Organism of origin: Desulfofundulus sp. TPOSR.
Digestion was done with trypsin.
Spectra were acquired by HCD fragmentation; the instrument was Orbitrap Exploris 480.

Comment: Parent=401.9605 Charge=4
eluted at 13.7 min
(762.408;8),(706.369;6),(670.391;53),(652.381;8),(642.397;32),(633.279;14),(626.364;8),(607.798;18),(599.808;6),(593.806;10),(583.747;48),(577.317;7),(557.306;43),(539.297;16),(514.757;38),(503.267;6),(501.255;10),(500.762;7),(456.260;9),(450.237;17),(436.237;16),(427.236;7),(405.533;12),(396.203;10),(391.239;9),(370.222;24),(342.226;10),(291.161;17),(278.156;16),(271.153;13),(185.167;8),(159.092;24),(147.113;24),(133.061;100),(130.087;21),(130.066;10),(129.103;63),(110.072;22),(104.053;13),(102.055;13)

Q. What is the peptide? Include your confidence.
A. RNVPHTGHEWLMK
ID confidence: very strong

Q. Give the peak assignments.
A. y1 = 147.113 | y2 = 278.156 | y3 = 391.239 | y4 = 577.317 | y5 = 706.369 | y8++ = 501.255 | b2 = 271.153 | b3 = 370.222 | b7 = 762.408 | b8++ = 450.237 | b9++ = 514.757 | b10++ = 607.798 | b10+++ = 405.533 | y1-H2O = 129.103 | y1-NH3 = 130.087 | a3 = 342.226 | E immonium = 102.055 | M immonium = 104.053 | H immonium = 110.072 | W immonium = 159.092

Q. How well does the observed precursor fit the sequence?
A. Calculation gives m/z 401.9583, hence an error of +5.4 ppm.

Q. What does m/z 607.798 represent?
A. The m/z 607.798 peak is b10++, meaning the first 10 residues (RNVPHTGHEW), charge 2+.